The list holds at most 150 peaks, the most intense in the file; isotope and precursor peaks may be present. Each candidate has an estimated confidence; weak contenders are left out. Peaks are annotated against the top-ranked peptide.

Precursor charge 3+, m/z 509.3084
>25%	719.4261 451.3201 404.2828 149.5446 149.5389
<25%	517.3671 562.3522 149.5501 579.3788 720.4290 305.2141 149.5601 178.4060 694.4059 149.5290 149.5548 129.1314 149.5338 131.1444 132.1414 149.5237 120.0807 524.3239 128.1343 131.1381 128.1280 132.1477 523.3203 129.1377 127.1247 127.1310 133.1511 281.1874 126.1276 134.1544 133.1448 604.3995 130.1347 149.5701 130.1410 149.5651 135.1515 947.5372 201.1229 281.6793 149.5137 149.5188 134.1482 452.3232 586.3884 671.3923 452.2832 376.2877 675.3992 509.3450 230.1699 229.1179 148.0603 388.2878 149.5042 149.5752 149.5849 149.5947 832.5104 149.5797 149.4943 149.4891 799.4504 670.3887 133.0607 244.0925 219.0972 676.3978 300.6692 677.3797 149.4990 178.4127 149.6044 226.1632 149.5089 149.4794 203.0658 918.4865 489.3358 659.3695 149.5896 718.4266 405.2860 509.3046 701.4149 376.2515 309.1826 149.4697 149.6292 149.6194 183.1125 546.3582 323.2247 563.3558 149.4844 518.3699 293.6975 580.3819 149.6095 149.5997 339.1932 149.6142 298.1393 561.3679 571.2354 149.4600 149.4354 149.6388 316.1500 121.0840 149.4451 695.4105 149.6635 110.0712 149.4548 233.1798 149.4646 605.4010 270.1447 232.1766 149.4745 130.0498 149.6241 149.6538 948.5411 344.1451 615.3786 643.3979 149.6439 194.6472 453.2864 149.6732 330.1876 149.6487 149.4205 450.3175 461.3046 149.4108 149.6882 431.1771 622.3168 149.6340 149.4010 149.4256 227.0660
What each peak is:
y1+ +K[TMTpro]: 451.3201
y1++: 226.1632
y2+ +Q: 579.3788
y3+ +D: 694.4059
b1+ +[TMTpro]-V: 404.2828
b2+ +L: 517.3671
b3+ +S: 604.3995
b4+ +D: 719.4261
b5+ +L: 832.5104
b6+ +D: 947.5372
y2-H2O+: 561.3679
y2-NH3+: 562.3522
y2-NH3++: 281.6793
y3-H2O+: 676.3978
y3-NH3+: 677.3797
y3-NH3++: 339.1932
b3-H2O+: 586.3884
b4-H2O+: 701.4149
a1+: 376.2877
precursor+++: 509.3046
LSD-H2O internal: 298.1393
LSD internal: 316.1500
DLD internal: 344.1451
SDLD internal: 431.1771
cleaved tag: 305.2141
reporter: 126.1276
reporter: 127.1247
reporter: 127.1310
reporter: 128.1280
reporter: 128.1343
reporter: 129.1314
reporter: 129.1377
reporter: 130.1347
reporter: 130.1410
reporter: 131.1381
reporter: 131.1444
reporter: 132.1414
reporter: 132.1477
reporter: 133.1448
reporter: 133.1511
reporter: 134.1482
reporter: 134.1544
reporter: 135.1515
b1+ 13C: 405.2860
y1+ 13C: 452.3232
b2+ 13C: 518.3699
y2-NH3+ 13C: 563.3558
y2+ 13C: 580.3819
b3+ 13C: 605.4010
y3+ 13C: 695.4105
b4+ 13C: 720.4290
b6+ 13C: 948.5411
Proposed peptide: [TMTpro]-VLSDLDQK[TMTpro] - secure, 99%
Modified residues: a TMTpro tag on the N-terminus and a TMTpro tag on K8
Calculated mass: 1524.9009 Da
Cleavages seen: 7 of 7
From protein: Tyrosine-protein phosphatase non-receptor type 23 (PTPN23, Q9H3S7)
Residues: 643-650
Taxon: Homo sapiens

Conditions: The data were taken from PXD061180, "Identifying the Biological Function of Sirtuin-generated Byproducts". The origin of the sample is Homo sapiens. Conditions of this sample: strain: HCT116; material: cell lysate; extract: soluble fraction after 48-58 °C heat gradient; multiplexed treatments: water control, O-acetyl-ADP-ribose, ADP-ribose, nicotinamide, NAD, AMP (1 mM each). Cleavage enzyme: trypsin. Data were collected with HCD fragmentation on Orbitrap Fusion Lumos.